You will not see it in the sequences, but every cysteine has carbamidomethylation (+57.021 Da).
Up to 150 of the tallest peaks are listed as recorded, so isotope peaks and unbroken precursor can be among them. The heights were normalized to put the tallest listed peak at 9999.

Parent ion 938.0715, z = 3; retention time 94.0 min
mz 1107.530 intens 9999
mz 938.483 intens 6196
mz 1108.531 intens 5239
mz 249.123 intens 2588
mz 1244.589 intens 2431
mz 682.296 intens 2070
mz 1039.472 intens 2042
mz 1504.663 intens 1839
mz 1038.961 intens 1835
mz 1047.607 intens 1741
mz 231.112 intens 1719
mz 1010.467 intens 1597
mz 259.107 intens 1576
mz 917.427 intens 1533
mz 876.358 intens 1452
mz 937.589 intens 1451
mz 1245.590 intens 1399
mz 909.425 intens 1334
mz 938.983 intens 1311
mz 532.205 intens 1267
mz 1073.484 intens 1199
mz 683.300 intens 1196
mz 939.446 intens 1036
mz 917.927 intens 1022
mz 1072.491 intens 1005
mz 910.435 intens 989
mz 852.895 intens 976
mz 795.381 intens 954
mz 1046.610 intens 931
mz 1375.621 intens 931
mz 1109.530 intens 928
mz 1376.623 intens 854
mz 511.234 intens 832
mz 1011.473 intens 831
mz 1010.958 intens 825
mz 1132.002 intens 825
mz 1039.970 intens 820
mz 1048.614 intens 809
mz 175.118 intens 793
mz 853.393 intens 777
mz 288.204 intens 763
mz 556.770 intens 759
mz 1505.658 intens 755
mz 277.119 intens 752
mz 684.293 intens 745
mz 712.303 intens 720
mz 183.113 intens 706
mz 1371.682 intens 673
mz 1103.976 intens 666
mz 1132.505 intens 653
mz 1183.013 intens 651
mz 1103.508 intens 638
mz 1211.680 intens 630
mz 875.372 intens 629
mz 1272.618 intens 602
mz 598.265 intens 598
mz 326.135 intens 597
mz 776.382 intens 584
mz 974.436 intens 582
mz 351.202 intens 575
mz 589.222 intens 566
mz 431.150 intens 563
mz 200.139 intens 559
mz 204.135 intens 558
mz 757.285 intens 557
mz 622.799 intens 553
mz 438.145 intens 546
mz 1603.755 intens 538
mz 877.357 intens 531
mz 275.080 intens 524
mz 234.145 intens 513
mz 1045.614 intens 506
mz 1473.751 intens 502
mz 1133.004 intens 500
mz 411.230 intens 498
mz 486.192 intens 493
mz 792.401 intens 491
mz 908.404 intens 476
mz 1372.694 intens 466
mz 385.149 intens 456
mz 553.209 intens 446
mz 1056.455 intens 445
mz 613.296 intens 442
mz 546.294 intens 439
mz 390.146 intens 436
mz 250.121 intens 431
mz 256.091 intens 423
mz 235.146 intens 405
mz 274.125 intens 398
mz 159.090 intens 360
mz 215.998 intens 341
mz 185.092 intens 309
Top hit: EFGDTGEGWETVEMHPAYTEEELR
Conf.: 99%
Other candidates: none
PTMs: none
Formula: C122H174N30O45S
Calculated mass: 2811.1970 Da
Bonds covered: 16 of 23
From protein: Nucleobindin-1 (NUCB1, Q02818)
Measured neutral mass: 2811.193 Da
Order taken from the database: E1-F2, G3-T5, G8-W9, A17-Y18, T19-E20
Explained peaks:
ion	m/z
y9	1107.530
y9 13C	1108.531
a2	249.123
y10	1244.589
y17(2+) 13C	1039.472
y12	1504.663
y17(2+)	1038.961
y8	1010.467
b2-H2O	259.107
y15(2+)	917.427
y10 13C	1245.590
b5-H2O	532.205
y15(2+) 13C	917.927
y14(2+)	852.895
y11	1375.621
y9 13C2	1109.530
y11 13C	1376.623
y8 13C	1011.473
y19(2+)	1132.002
y17(2+) 13C2	1039.970
y1	175.118
y14(2+) 13C	853.393
y2	288.204
y12 13C	1505.658
b2	277.119
y19(2+) 13C	1132.505
y18(2+)	1103.508
y6	776.382
b6-H2O	589.222
b4-H2O	431.150
y10(2+)	622.799
y13	1603.755
y19(2+) 13C2	1133.004
y15-H2O(2+)	908.404
y4	546.294
Imm-W	159.090

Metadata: Sample organism: Homo sapiens. enzyme=trypsin. Spectra were acquired on Orbitrap Fusion Lumos.